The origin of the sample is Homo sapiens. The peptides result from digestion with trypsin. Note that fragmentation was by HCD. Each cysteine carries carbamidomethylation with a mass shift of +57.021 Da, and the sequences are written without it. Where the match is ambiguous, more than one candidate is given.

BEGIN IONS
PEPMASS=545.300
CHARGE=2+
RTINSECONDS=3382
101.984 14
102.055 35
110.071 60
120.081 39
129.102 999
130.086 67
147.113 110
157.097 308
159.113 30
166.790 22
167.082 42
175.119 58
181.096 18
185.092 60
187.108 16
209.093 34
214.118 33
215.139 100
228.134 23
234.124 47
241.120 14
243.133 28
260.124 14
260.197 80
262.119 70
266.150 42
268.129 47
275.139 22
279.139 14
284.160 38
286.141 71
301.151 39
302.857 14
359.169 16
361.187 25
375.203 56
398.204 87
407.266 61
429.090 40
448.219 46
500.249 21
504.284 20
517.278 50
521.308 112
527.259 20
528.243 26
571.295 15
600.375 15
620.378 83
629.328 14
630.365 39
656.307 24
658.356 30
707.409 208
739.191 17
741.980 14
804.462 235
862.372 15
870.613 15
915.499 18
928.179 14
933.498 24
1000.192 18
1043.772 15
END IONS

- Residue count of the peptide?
  Length: 9 residues.

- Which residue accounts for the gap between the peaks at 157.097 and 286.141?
  They sit 129.044 apart, and that matches glutamate (E) (residue mass 129.043).

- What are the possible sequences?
  (carb)-IEPSVNFLK (very strong)

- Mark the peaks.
  147.113: y1+, 260.197: y2+, 407.266: y3+, 521.308: y4+, 620.378: y5+, 707.409: y6+, 804.462: y7+, 933.498: y8+, 157.097: b1+, 286.141: b2+, 130.086: y1-NH3+, 504.284: y4-NH3+, 915.499: y8-H2O+, 268.129: b2-H2O+, 129.102: a1+, 159.113: internal SV-CO, 167.082: internal PS-H2O, 185.092: internal PS, 187.108: internal SV, 214.118: internal VN, 234.124: internal NF-CO, 262.119: internal NF, 266.150: internal PSV-H2O, 284.160: internal PSV, 301.151: internal SVN, 361.187: internal VNF, 375.203: internal NFL, 398.204: internal PSVN, 448.219: internal SVNF, 658.356: internal PSVNFL, 102.055: imm E, 120.081: imm F

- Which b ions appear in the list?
  b1 and b2.